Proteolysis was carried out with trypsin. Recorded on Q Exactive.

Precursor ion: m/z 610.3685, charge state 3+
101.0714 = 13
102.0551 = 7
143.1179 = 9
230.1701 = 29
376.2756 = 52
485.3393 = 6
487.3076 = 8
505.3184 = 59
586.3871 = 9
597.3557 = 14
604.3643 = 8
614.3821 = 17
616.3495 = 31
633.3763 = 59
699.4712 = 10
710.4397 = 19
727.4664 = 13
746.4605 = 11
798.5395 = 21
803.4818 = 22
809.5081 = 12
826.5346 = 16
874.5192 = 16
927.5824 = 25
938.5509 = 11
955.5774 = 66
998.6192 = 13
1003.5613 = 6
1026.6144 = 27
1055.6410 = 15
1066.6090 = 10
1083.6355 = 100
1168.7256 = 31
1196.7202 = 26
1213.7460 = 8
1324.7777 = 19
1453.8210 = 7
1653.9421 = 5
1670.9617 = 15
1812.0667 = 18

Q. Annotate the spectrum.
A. {"376.2756": "y1 +K[TMT6plex]", "505.3184": "y2 +E", "633.3763": "y3 +Q", "746.4605": "y4 +L", "803.4818": "y5 +G", "874.5192": "y6 +A", "1003.5613": "y7 +E", "485.3393": "b2 +[TMT6plex]-VR", "614.3821": "b3 +E", "727.4664": "b4 +I", "826.5346": "b5 +V", "955.5774": "b6 +E", "1026.6144": "b7 +A", "1083.6355": "b8 +G", "1196.7202": "b9 +L", "1324.7777": "b10 +Q", "1453.8210": "b11 +E", "487.3076": "y2-H2O", "616.3495": "y3-NH3", "597.3557": "b3-NH3", "710.4397": "b4-NH3", "809.5081": "b5-NH3", "938.5509": "b6-NH3", "1066.6090": "b8-NH3", "586.3871": "a3", "699.4712": "a4", "798.5395": "a5", "927.5824": "a6", "998.6192": "a7", "1055.6410": "a8", "1168.7256": "a9", "604.3643": "parent-H2O^3", "101.0714": "imm. Q", "102.0551": "imm. E", "230.1701": "cleaved tag"}

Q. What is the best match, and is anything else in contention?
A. [TMT6plex]-VREIVEAGLQEK[TMT6plex] (prob. 99%)